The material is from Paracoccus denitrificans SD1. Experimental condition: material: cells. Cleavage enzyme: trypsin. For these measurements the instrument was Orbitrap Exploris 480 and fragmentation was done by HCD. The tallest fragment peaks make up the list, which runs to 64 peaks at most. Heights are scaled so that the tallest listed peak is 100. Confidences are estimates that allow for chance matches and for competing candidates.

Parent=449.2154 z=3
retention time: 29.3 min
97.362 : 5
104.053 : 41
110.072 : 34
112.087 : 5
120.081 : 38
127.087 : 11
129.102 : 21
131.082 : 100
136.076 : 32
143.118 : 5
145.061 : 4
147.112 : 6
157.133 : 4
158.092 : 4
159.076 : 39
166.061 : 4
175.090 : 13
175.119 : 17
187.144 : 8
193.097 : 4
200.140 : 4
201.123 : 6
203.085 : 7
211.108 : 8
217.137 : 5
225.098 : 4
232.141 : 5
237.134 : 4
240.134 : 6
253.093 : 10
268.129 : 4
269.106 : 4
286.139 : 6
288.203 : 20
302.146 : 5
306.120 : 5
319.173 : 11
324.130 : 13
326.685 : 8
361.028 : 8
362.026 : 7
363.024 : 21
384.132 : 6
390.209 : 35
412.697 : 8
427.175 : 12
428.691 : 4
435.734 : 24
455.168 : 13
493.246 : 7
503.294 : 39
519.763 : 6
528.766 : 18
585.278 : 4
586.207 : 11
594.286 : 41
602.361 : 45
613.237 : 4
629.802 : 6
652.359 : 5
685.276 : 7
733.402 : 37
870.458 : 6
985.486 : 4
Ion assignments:
* 104.053 = immonium M
* 110.072 = immonium H
* 112.087 = immonium R-NH3
* 131.082 = a2
* 145.061 = internal SG
* 158.092 = y1-NH3
* 159.076 = b2
* 175.090 = internal AM-CO
* 175.119 = y1
* 203.085 = internal AM
* 225.098 = internal DH-CO
* 232.141 = y2
* 253.093 = internal DH
* 269.106 = internal HM
* 302.146 = y3-NH3
* 319.173 = y3
* 324.130 = internal ADH
* 384.132 = internal DHM
* 390.209 = y4
* 435.734 = y8^2
* 455.168 = internal MADH
* 493.246 = y9^2
* 503.294 = y5
* 519.763 = y10-H2O^2
* 528.766 = y10^2
* 585.278 = y11-H2O^2
* 594.286 = y11^2
* 602.361 = y6
* 613.237 = b6
* 629.802 = y12^2
* 733.402 = y7
* 870.458 = y8
* 985.486 = y9
Match: SAMADHMVIASGR (confident, 99%)
Mods: none; Calculated monoisotopic mass: 1344.6278 Da; Precursor error: -2.6 ppm; Bonds covered: 12 of 12; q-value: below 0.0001; Source protein: Iojap-like protein (Pden_2518, A1B511); Position in protein: 9-21